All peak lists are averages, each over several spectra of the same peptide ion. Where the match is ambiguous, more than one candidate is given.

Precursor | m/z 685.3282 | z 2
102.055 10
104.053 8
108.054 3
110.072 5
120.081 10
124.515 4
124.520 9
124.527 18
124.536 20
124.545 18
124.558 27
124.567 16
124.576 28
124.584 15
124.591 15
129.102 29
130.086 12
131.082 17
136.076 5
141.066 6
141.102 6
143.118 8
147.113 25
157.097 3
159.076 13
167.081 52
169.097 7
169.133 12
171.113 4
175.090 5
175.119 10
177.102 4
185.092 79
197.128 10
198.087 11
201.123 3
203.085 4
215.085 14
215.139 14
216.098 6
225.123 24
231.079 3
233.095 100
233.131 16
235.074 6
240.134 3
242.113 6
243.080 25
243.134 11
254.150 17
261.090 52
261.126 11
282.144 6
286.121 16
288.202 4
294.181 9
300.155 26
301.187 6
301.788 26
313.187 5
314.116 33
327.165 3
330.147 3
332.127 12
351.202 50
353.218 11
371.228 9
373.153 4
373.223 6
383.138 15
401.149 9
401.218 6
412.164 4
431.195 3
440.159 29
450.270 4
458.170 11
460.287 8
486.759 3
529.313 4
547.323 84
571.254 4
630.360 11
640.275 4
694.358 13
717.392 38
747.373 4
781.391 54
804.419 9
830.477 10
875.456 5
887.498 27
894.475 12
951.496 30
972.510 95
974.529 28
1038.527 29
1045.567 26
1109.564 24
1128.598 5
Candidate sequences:
1. EMASGLSM[Oxidation]PVGFK (prob. 99%)
Modified residues: oxidation on M8; Bonds covered: 11 of 12; Protein match: Phospho-2-dehydro-3-deoxyheptonate aldolase, Tyr-sensitive (aroF, P00888); Protein positions: 175-187
Matched peaks:
a1: 102.055
M immonium: 104.053
F immonium: 120.081
y1-H2O: 129.102
y1-NH3: 130.086
y1: 147.113
internal ASG-H2O: 198.087
internal ASG: 216.098
a2: 233.095
b2-H2O: 243.080
internal PVG: 254.150
b2: 261.090
y2: 294.181
b3-H2O: 314.116
b3: 332.127
y3: 351.202
b4-H2O: 401.149
internal PVGF: 401.218
internal SM[Oxidation]PV: 431.195
y4: 450.270
b5-H2O: 458.170
y5: 547.323
b6-H2O: 571.254
y6-CH4SO: 630.360
y6: 694.358
y7-CH4SO: 717.392
y7: 781.391
y8-CH4SO: 830.477
y9-CH4SO: 887.498
y8: 894.475
y9: 951.496
y10-CH4SO: 974.529
y10: 1038.527
y11-CH4SO: 1045.567
y11: 1109.564

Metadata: Species: Escherichia coli. The experiment used HCD for fragmentation.